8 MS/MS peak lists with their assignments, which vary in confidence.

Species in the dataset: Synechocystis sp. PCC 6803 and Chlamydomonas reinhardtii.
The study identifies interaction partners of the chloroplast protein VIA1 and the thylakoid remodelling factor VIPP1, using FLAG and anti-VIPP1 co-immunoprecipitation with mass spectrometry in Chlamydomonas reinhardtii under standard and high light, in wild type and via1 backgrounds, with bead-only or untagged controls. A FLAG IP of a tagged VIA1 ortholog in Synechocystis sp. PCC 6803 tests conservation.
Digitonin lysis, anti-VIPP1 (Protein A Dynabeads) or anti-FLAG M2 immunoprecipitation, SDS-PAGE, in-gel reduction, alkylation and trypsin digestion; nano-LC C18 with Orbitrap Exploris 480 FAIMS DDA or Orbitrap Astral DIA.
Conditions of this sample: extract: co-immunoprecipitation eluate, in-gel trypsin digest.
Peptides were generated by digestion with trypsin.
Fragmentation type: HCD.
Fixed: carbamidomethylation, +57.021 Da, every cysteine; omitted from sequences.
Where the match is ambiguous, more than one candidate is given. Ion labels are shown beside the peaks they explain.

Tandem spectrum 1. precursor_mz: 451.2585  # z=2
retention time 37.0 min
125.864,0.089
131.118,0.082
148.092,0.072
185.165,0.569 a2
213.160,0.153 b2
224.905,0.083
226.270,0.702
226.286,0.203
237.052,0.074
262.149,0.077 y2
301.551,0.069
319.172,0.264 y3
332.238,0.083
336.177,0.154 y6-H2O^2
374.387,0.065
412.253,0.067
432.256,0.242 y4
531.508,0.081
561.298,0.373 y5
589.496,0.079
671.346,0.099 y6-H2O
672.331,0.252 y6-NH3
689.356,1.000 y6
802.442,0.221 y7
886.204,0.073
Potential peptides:
* VLQELGSR: 0.99

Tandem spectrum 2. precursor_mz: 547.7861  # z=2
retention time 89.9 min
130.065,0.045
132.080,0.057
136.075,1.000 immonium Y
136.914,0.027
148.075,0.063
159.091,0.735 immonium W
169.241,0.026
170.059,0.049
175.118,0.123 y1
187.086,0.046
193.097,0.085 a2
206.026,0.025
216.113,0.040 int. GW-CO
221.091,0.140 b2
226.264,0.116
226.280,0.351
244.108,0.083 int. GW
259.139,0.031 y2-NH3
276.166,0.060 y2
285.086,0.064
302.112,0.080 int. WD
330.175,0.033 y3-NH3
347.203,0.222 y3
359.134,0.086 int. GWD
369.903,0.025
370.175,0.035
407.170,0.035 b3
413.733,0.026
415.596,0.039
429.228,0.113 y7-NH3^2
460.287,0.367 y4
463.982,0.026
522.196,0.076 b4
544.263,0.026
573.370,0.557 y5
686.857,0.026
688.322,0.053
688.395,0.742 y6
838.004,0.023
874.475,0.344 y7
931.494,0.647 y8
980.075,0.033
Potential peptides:
* YGWDLLATR: 0.99

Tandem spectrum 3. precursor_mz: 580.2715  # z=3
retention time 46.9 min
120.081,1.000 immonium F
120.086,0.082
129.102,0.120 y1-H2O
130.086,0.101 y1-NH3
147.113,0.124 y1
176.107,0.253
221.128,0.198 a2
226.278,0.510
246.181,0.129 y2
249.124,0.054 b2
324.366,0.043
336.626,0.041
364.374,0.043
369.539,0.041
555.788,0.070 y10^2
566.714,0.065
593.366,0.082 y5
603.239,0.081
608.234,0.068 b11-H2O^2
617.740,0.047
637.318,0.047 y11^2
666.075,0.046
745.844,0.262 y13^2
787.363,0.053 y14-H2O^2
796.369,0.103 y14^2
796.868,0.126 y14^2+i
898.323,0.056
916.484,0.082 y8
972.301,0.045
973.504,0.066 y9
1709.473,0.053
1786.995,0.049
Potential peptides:
* FTGCYHGHADSFLVK: 0.99

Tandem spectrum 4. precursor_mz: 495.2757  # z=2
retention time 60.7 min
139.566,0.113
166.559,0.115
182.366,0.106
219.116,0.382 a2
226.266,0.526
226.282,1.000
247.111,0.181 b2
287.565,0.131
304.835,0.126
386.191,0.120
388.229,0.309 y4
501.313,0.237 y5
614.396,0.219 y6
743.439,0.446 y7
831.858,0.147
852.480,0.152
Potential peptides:
* M[+15.9949]VELLGGVR: 0.99

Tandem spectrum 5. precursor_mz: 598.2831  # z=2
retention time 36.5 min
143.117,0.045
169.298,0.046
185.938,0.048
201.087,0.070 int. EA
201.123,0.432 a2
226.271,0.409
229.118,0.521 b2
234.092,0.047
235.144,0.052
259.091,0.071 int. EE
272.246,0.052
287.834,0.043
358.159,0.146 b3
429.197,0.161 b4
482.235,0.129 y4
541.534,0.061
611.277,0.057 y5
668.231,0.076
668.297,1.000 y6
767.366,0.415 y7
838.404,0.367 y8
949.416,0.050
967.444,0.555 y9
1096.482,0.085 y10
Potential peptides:
* VEEAVGESYGR: 0.99

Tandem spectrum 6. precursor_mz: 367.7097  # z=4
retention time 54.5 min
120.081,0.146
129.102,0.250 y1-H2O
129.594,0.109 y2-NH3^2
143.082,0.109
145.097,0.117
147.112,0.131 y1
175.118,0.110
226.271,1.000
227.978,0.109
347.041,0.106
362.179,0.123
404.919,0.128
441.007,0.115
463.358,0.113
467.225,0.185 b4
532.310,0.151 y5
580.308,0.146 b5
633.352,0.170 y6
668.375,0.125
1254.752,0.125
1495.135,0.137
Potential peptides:
* TLHDLLAATAEGKK: 0.90

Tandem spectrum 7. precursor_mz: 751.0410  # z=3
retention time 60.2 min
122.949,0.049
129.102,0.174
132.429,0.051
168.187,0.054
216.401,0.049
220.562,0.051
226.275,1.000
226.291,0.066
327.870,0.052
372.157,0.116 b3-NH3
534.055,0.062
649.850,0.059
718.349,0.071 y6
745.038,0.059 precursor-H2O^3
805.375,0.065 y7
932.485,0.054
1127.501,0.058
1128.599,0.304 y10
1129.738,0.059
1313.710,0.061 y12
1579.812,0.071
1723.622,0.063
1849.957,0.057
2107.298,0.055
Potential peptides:
* QLM[+15.9949]STTMEGKPLLSNSDNLR: 0.50
* QLMSTTM[+15.9949]EGKPLLSNSDNLR: 0.10
The site of the modification is ambiguous.

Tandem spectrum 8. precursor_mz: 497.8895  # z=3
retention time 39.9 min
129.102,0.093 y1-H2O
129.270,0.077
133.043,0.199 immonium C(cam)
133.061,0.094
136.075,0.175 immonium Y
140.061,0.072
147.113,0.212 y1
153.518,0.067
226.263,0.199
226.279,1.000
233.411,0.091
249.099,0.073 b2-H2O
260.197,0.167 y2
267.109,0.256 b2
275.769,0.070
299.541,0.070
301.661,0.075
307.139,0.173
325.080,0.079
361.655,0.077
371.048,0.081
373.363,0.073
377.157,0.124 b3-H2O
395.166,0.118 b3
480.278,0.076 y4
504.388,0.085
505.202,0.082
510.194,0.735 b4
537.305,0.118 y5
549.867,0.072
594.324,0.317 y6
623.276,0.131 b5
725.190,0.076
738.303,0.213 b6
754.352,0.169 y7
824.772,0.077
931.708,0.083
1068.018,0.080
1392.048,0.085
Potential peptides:
* HEQDLDCGGGYIK: 0.99